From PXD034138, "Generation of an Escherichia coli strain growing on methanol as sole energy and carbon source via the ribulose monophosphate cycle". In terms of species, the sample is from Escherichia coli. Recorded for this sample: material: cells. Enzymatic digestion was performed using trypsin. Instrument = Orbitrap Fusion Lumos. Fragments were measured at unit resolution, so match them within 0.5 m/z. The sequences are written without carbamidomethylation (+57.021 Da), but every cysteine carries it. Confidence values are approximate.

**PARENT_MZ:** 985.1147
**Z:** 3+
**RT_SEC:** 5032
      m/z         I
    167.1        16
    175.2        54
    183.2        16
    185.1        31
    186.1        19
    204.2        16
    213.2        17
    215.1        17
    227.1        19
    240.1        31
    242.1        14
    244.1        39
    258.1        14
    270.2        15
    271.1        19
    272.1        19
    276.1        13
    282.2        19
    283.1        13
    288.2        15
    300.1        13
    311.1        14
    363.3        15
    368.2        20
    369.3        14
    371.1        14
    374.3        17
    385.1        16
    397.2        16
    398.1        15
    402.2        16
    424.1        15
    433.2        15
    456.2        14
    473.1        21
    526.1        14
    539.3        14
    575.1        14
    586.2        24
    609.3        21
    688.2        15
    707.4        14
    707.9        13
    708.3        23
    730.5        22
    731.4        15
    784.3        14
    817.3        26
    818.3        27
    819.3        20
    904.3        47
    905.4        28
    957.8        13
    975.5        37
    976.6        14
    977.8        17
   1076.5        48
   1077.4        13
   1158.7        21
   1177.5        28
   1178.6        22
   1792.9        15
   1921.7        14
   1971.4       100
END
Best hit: KDESTEKFYNGDCAMTTASSGSLANIR, 0.99
PTMs: only the fixed ones; Molecular formula: C121H193N35O47S2; Theoretical neutral mass: 2952.3230 Da; Bond coverage: 14 of 26; Taxon: Escherichia coli; Precursor neutral mass: 2952.322 Da; Residues whose order the peaks leave open: K1-D2, E3-K7, F8-D12, C13-M15, G21-S22
Fragment matches: y1 = 175.2; y2 = 288.2; y3 = 402.2; y4 = 473.1; y5 = 586.2; y7 = 730.5; y8 = 817.3; y9 = 904.3; y10 = 975.5; y11 = 1076.5; y12 = 1177.5; b2 = 244.1; b7 = 818.3; b12++ = 707.9; y2-H2O = 270.2; y2-NH3 = 271.1; y3-NH3 = 385.1; y4-NH3 = 456.2; b2-NH3 = 227.1; y9 M+1 = 905.4; y10 M+1 = 976.6; y11 M+1 = 1077.4; y12 M+1 = 1178.6